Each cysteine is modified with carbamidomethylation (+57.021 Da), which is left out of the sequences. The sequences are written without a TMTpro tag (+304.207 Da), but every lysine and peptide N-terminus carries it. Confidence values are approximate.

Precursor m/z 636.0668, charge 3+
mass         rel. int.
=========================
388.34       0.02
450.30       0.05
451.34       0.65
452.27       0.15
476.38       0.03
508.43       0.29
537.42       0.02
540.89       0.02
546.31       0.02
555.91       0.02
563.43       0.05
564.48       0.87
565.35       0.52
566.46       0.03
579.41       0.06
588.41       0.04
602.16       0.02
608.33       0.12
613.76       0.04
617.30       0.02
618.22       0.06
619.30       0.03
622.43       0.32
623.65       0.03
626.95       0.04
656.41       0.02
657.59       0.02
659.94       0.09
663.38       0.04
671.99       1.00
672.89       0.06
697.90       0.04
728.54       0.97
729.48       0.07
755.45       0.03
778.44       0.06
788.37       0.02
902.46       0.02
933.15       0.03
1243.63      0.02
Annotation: 451.34 = y1, 564.48 = y2, 663.38 = y3, 778.44 = y4, 659.94 = y9²⁺, 588.41 = b3, 788.37 = b5, 902.46 = b6, 508.43 = b7²⁺, 1243.63 = b9, 622.43 = b9²⁺, 671.99 = b10²⁺, 728.54 = b11²⁺, 546.31 = y2-H2O, 555.91 = b8-H2O²⁺, 452.27 = y1+i
Best hit: VAIAENLLDVIK (confident, 99%)
Elemental formula: C75[13C]14H154N16[15N]4O24 | Precursor error: -0.5 ppm | Matched intensity: 76% | Backbone bonds with an ion: 8 of 11 | Source protein: Protein ELYS (AHCTF1, Q8WYP5) | Location: 1666-1677 | Protein's organism: Homo sapiens | Neutral mass: 1905.179 Da

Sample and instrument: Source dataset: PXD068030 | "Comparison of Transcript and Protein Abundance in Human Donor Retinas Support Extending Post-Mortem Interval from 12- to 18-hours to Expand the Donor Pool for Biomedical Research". The sample is from Homo sapiens. Experimental condition: material: retina (macular punch inferior to fovea); mixed in multiplex: post-mortem interval 12 h and 18 h, 7 donors; fraction: high pH fraction 31% acetonitrile. The proteins had been digested by trypsin. Instrument: Orbitrap Eclipse, CID. Expect fragment mass errors of up to 0.5 m/z.